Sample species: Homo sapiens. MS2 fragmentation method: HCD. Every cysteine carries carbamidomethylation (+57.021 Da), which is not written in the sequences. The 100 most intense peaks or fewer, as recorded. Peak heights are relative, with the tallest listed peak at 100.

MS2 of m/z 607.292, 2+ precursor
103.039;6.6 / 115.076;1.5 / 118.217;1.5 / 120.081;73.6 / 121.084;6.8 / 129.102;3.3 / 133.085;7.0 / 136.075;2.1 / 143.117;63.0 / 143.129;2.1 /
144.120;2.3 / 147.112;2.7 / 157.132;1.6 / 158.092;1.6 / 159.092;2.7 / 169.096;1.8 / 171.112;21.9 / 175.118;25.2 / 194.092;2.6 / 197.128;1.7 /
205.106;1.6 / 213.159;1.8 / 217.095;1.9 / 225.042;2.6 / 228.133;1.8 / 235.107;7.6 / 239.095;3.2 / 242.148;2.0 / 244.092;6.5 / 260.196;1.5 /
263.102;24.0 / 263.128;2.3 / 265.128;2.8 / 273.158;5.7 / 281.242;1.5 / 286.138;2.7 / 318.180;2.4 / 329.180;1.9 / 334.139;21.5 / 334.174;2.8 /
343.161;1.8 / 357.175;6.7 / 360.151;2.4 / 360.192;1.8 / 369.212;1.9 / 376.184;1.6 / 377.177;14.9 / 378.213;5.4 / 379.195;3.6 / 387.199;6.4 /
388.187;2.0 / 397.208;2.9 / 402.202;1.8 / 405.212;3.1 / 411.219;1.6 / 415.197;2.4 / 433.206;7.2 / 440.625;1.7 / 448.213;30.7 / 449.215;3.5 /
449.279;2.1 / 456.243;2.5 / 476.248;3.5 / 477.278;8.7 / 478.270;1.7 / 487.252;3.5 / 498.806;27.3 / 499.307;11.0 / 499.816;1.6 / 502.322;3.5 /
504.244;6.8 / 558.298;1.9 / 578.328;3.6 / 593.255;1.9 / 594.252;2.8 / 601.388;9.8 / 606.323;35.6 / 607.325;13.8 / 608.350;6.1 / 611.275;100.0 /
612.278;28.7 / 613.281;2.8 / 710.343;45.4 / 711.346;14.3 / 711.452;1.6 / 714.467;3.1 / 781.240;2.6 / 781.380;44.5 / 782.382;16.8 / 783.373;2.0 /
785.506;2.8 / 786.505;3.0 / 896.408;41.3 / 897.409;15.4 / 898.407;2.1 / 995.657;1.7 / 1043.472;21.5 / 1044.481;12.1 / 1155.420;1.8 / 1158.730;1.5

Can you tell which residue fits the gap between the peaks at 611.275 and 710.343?
gap=99.068; residue=valine (V); residue mass=99.068

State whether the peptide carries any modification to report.
None to report.

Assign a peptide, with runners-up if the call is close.
- GLFDAVYASDR, 99%

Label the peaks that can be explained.
120.081 F immonium
121.084 F immonium+i
136.075 Y immonium
143.117 a2
144.120 a2+i
158.092 y1-17
171.112 b2
175.118 y1
235.107 internal YA
263.102 internal FD
286.138 internal DAV
318.180 b3
334.139 internal FDA
334.174 internal AVY
360.151 y3-17
376.184 internal LFD
377.177 y3
405.212 a4
415.197 b4-18
433.206 b4
448.213 y4
449.215 y4+i
476.248 a5
504.244 b5
594.252 y5-17
611.275 y5
612.278 y5+i
613.281 y5+2i
710.343 y6
711.346 y6+i
781.380 y7
782.382 y7+i
896.408 y8
897.409 y8+i
898.407 y8+2i
1043.472 y9
1044.481 y9+i

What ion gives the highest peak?
The ion at m/z 611.275 is y5, corresponding to the last 5 residues (YASDR), charge 1+.

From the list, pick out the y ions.
y1, y3, y4, y5, y6, y7, y8 and y9.